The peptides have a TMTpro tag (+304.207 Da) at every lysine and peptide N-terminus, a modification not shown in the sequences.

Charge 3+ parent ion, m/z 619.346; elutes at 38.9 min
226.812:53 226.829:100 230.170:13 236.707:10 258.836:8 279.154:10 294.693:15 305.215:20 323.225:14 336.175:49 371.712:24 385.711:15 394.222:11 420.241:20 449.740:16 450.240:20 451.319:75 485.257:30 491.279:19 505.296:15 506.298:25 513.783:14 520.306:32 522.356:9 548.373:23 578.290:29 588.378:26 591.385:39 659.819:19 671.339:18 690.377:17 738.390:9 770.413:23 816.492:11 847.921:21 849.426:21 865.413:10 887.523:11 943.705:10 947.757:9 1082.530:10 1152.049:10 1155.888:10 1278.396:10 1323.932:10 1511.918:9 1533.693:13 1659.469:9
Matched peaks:
451.319: y(1)+ +K
588.378: y(2)+ +H
294.693: y(2)++
816.492: y(4)+ +DL
887.523: y(5)+ +A
420.241: b(1)+ +D
279.154: b(2)++ +H
671.339: b(3)+ +N
336.175: b(3)++
770.413: b(4)+ +V
385.711: b(4)++
449.740: b(5)++ +Q
485.257: b(6)++ +A
578.290: b(8)++ +AD
305.215: cleaved tag
Interpretation: DHNVQAADLHK 99%
Modified residues: only the fixed ones
Molecular formula: C68[13C]14H132N20[15N]4O24
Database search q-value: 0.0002
Observed mass: 1855.016 Da

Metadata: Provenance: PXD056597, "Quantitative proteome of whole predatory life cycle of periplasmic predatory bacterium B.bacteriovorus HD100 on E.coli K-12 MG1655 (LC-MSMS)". Source organism: Bdellovibrio bacteriovorus HD100. Recorded for this sample: strain: HD100 and K-12 MG1655; material: cell pellet; genotype: wild type; medium: Ca/HEPES buffer. Protease used: trypsin. Instrument = Orbitrap Fusion Lumos.